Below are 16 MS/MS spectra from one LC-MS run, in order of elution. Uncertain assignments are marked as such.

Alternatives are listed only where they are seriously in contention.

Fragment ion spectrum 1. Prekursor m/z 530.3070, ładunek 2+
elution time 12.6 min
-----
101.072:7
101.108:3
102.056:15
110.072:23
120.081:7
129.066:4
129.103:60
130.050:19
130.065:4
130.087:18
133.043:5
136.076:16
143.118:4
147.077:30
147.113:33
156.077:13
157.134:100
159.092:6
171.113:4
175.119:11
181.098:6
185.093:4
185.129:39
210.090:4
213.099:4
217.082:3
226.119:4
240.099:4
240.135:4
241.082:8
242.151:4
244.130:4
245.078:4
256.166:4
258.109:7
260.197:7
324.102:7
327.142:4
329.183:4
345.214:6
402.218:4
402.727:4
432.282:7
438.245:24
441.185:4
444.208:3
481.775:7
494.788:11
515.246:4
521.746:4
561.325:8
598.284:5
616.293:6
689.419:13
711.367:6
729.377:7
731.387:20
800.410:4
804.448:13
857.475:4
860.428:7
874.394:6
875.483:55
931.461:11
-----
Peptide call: EKADIAALTK [45%]
Peaks accounted for:
101.108,imm. K
102.056,a1
129.103,y1-H2O
130.087,y1-NH3
147.113,y1
240.135,b2-H2O
329.183,b3
432.282,y4
444.208,b4

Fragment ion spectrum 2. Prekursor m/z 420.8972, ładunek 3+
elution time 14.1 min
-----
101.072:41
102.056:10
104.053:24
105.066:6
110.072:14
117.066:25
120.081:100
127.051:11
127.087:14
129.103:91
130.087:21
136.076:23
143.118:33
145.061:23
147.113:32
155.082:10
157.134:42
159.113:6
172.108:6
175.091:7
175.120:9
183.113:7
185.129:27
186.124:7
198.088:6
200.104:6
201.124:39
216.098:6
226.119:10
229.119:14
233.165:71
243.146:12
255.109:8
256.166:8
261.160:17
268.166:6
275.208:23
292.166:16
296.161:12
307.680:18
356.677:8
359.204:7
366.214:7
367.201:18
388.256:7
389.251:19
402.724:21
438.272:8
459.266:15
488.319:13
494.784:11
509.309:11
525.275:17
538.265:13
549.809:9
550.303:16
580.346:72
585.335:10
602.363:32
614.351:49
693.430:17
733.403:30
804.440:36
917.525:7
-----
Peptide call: KNDVAMEGIRK [90%]
Modified residues: none
Chemical formula: C52H93N17O17S
Theoretical neutral mass: 1259.6656 Da
Backbone bonds with an ion: 5 of 10
Peaks accounted for:
102.056,imm. E
104.053,imm. M
129.103,y1-H2O
130.087,y1-NH3
147.113,y1
226.119,b2-NH3
243.146,b2
367.201,y6²⁺
402.724,y7²⁺
585.335,y5-NH3
602.363,y5
733.403,y6
804.440,y7
Another precursor seems to contribute: FLAAYKK, charge 2, m/z 420.75; its peaks: b2 261.160, y2 275.208, y3 438.272, y4 509.309, y5 580.346, y6 693.430

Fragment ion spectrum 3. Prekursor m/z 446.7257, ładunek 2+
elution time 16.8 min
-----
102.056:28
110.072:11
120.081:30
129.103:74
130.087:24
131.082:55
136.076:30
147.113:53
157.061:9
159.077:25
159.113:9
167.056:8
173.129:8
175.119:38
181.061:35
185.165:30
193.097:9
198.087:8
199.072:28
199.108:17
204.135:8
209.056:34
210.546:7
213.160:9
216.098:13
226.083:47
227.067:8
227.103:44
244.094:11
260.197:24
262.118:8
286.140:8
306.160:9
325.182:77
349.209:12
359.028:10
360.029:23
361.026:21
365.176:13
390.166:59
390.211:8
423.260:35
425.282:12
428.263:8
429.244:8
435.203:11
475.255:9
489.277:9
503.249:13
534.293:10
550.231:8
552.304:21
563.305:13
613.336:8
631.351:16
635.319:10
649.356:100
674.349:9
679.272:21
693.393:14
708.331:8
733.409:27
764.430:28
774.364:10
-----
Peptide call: ENPEYLK [85%]
Modified residues: none
Chemical formula: C40H61N9O14
Theoretical neutral mass: 891.4338 Da
Backbone bonds with an ion: 5 of 6
Peaks accounted for:
102.056,a1
129.103,y1-H2O
130.087,y1-NH3
136.076,imm. Y
147.113,y1
216.098,a2
226.083,b2-H2O
227.067,b2-NH3
244.094,b2
260.197,y2
325.182,y5²⁺
390.166,int. PEY
423.260,y3
503.249,int. PEYL
534.293,y4-H2O
552.304,y4
631.351,y5-H2O
649.356,y5

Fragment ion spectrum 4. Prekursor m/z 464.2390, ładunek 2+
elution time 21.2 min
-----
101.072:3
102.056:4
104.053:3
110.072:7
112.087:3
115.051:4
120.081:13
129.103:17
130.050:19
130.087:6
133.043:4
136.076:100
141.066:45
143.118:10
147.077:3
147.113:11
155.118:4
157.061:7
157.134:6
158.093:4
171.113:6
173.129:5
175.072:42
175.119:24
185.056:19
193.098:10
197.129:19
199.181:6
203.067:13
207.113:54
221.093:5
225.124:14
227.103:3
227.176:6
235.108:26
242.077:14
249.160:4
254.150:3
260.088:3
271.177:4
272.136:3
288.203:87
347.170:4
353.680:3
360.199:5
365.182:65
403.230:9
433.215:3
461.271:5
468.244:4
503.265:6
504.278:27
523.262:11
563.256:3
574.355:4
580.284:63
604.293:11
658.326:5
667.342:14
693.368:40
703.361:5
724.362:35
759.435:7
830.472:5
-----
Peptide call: AYIGYANR [90%]
Modified residues: none
Chemical formula: C42H62N12O12
Theoretical neutral mass: 926.4610 Da
Backbone bonds with an ion: 5 of 7
Peaks accounted for:
112.087,imm. R-NH3
136.076,imm. Y
158.093,y1-NH3
175.119,y1
207.113,a2
235.108,b2
272.136,y2-NH3
360.199,y3
523.262,y4
563.256,y5-NH3
580.284,y5
693.368,y6

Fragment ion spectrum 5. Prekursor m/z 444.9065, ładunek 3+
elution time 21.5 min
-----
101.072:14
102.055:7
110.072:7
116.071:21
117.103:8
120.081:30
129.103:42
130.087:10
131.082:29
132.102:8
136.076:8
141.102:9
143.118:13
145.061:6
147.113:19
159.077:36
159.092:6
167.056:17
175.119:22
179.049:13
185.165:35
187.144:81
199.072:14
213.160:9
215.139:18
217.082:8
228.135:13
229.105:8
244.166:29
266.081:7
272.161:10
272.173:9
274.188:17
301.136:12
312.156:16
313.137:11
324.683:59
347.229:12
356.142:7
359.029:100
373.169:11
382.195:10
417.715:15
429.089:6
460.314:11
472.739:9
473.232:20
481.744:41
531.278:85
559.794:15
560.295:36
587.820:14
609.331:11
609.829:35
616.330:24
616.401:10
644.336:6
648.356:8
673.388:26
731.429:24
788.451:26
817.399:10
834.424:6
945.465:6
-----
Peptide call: TIRC(cam)IRTC(cam)PR [70%]
Peaks accounted for:
175.119,y1
187.144,a2
215.139,b2
272.173,y2
472.739,y7-H2O²⁺
473.232,y7-NH3²⁺
481.744,y7²⁺
531.278,b4
559.794,y8²⁺
616.330,y9²⁺

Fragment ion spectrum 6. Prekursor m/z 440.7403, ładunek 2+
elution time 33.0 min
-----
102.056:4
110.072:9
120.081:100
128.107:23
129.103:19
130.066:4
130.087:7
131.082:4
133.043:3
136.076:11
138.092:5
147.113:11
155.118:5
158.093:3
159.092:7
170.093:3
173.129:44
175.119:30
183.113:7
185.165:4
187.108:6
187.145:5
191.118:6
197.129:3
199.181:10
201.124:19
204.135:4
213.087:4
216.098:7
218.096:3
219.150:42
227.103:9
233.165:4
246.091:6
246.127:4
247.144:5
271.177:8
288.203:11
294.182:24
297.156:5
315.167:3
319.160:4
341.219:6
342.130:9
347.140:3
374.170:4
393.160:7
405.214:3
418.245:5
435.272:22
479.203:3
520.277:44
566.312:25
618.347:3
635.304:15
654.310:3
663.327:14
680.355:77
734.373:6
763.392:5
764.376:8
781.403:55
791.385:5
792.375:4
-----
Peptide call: VTNMFIR [95%]
Modified residues: none
Chemical formula: C39H65N11O10S
Theoretical neutral mass: 879.4637 Da
Backbone bonds with an ion: 6 of 6
Peaks accounted for:
120.081,imm. F
158.093,y1-NH3
173.129,a2
175.119,y1
183.113,b2-H2O
201.124,b2
216.098,int. TN
218.096,int. NM-CO
246.091,int. NM
271.177,y2-NH3
288.203,y2
297.156,b3-H2O
315.167,b3
347.140,int. TNM
393.160,int. NMF
418.245,y3-NH3
435.272,y3
566.312,y4
663.327,y5-NH3
680.355,y5
763.392,y6-H2O
764.376,y6-NH3
781.403,y6

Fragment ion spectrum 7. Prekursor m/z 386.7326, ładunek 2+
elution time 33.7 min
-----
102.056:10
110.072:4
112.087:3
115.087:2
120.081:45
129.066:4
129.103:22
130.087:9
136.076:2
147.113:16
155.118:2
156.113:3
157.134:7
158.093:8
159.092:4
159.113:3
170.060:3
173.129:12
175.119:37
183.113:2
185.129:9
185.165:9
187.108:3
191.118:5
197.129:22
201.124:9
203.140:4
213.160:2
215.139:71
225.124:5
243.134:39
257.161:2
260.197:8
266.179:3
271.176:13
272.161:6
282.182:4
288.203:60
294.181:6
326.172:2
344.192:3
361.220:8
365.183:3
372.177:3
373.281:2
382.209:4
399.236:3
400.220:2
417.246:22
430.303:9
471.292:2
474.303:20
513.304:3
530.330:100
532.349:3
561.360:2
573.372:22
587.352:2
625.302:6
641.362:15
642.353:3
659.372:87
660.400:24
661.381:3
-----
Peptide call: LTSNLPK [35%]
Peaks accounted for:
129.103,y1-H2O
130.087,y1-NH3
147.113,y1
197.129,b2-H2O
215.139,b2
471.292,y4
641.362,y6-H2O
642.353,y6-NH3
659.372,y6

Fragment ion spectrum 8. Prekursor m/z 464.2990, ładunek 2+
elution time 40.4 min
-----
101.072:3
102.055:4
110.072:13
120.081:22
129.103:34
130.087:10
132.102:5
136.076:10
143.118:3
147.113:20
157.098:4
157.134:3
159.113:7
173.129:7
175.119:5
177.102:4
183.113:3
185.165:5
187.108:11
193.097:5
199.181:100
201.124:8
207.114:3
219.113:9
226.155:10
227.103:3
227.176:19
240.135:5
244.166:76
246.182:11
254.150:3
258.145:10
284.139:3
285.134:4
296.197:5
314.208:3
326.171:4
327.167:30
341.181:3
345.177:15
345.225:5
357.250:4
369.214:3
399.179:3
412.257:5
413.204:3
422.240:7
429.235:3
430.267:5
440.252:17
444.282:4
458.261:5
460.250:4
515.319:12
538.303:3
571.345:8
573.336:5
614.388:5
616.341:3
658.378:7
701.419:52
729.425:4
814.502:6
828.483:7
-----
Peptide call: IISGILSPK [90%]
Modified residues: none
Chemical formula: C43H78N10O12
Theoretical neutral mass: 926.5801 Da
Backbone bonds with an ion: 6 of 8
Peaks accounted for:
129.103,y1-H2O
130.087,y1-NH3
147.113,y1
173.129,int. IS-CO
183.113,int. IS-H2O
199.181,a2
201.124,int. IS
226.155,y2-H2O
227.176,b2
240.135,int. ISG-H2O
244.166,y2
258.145,int. ISG
296.197,b3-H2O
314.208,b3
444.282,y4
614.388,y6
701.419,y7
814.502,y8

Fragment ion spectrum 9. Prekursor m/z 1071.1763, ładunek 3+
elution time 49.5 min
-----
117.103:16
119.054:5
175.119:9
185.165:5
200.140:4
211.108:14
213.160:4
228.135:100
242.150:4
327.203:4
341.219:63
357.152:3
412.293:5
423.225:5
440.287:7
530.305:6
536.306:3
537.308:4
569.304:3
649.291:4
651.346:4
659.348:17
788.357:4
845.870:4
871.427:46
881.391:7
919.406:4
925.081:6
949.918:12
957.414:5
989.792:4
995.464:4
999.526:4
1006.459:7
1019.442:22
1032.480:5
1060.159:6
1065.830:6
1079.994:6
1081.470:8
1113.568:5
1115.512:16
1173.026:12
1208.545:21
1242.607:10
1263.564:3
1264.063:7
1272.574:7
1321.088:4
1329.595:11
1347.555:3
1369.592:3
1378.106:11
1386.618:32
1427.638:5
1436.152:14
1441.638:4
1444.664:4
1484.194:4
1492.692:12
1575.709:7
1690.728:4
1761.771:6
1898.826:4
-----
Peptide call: unassigned

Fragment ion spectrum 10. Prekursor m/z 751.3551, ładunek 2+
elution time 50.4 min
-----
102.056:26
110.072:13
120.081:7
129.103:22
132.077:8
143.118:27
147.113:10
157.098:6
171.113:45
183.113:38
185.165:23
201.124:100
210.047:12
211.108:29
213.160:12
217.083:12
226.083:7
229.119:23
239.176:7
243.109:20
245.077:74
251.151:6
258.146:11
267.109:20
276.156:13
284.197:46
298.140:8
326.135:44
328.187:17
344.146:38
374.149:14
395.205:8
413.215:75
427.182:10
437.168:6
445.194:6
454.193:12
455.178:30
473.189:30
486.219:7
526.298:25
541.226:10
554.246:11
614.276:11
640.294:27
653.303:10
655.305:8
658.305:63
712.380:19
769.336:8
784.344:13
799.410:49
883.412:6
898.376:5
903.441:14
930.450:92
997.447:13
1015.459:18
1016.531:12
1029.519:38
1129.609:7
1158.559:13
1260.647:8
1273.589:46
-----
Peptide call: unknown

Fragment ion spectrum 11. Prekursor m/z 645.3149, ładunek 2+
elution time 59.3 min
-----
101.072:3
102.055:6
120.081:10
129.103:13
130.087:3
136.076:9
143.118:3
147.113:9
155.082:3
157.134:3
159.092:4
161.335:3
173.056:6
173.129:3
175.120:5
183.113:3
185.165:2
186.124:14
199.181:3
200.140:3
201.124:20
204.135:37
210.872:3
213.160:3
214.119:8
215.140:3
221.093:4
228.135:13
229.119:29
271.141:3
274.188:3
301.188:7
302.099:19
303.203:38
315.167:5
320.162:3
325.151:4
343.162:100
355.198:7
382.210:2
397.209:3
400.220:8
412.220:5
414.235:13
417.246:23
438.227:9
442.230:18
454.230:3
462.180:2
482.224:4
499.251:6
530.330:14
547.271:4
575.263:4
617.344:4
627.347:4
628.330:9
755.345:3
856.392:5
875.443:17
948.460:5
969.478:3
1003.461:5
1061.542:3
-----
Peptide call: DGELPGFC(cam)LPGK [75%]
Peaks accounted for:
102.055,imm. E
120.081,imm. F
129.103,y1-H2O
130.087,y1-NH3
147.113,y1
173.056,b2
186.124,y2-H2O
204.135,y2
301.188,y3
302.099,b3
438.227,y8²⁺
875.443,y8

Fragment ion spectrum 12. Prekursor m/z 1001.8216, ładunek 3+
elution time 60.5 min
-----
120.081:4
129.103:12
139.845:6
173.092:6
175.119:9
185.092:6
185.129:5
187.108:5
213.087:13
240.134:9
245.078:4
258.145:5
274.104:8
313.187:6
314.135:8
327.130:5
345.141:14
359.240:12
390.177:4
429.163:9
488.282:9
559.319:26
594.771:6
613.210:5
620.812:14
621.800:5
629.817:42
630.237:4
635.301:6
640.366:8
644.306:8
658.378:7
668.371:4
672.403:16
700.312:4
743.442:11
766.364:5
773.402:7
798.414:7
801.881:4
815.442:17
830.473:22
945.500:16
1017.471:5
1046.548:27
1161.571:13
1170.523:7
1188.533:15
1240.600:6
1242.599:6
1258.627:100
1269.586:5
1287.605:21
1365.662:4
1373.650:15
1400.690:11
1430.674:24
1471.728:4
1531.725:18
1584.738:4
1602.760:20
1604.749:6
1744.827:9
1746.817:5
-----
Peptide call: unidentified

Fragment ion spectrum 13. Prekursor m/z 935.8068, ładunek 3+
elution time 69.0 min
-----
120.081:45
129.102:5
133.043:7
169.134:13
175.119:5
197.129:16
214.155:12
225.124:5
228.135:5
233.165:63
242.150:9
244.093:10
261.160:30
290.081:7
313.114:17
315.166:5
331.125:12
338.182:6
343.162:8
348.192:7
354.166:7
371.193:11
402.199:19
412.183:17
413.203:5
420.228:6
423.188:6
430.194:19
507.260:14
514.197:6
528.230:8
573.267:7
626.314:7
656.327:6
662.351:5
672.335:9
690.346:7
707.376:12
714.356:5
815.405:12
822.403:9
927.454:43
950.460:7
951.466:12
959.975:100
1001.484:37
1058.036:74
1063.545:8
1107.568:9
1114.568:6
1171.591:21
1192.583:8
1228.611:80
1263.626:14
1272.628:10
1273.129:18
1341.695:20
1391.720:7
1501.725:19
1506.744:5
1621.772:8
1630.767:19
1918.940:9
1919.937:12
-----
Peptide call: no peptide assigned
Seems to contain ions of: QLEC(cam)IGGIWTNYVYR, charge 2, m/z 936.46; its peaks: y1 175.119, b2 242.150, y2 338.182, b3 371.193, y5 714.356, y6 815.405, y7 1001.484, y8 1114.568, y9 1171.591, y10 1228.611, y11 1341.695, y12 1501.725, y13 1630.767

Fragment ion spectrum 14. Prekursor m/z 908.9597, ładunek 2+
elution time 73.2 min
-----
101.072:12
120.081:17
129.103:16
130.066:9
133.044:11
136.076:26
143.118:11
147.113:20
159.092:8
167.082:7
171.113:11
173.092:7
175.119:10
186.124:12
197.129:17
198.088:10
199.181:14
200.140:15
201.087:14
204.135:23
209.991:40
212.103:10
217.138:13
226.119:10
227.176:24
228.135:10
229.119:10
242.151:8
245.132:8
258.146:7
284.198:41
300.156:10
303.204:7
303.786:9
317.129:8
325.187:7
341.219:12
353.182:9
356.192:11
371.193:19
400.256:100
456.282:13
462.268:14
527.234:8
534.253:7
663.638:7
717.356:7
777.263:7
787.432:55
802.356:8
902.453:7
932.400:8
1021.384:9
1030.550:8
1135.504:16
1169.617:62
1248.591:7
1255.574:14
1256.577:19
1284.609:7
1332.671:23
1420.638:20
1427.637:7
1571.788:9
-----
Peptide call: ILGLGDLGC(cam)C(cam)GMGIPVGK [98%]
Modified residues: carbamidomethylation on C9 and carbamidomethylation on C10
Chemical formula: C77H133N21O23S3
Theoretical neutral mass: 1815.9045 Da
Backbone bonds with an ion: 9 of 17
Peaks accounted for:
129.103,y1-H2O
133.044,imm. C(cam)
147.113,y1
186.124,y2-H2O
199.181,a2
204.135,y2
227.176,b2
228.135,int. GLG
284.198,b3
303.204,y3
341.219,int. LGLG
400.256,y4
1135.504,y11
1248.591,y12
1420.638,y14

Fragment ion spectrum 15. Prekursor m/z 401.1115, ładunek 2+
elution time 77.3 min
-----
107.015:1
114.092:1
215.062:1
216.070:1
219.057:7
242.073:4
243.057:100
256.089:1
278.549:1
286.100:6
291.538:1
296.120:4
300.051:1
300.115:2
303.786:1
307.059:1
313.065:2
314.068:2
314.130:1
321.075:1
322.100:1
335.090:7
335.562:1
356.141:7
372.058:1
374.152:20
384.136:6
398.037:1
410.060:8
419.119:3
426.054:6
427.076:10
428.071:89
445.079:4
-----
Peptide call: unknown

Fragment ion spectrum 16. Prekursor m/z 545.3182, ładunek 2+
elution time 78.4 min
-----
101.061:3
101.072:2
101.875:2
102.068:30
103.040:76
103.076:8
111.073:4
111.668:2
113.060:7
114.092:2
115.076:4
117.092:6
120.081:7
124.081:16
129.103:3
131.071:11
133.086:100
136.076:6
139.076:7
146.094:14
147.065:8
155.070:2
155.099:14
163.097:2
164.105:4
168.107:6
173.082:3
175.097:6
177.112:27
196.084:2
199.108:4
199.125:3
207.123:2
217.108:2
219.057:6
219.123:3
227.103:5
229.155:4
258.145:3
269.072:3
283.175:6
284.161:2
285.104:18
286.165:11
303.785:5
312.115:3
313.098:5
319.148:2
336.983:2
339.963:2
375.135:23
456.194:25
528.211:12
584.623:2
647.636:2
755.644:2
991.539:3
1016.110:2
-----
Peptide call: no reliable match

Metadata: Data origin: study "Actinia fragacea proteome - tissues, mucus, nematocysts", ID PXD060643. Sample organism: Actinia fragacea. Sample details: extract: SDT buffer protein extract, trypsin digest. The sample was digested using trypsin. Instrument = Q Exactive HF; fragmentation = HCD.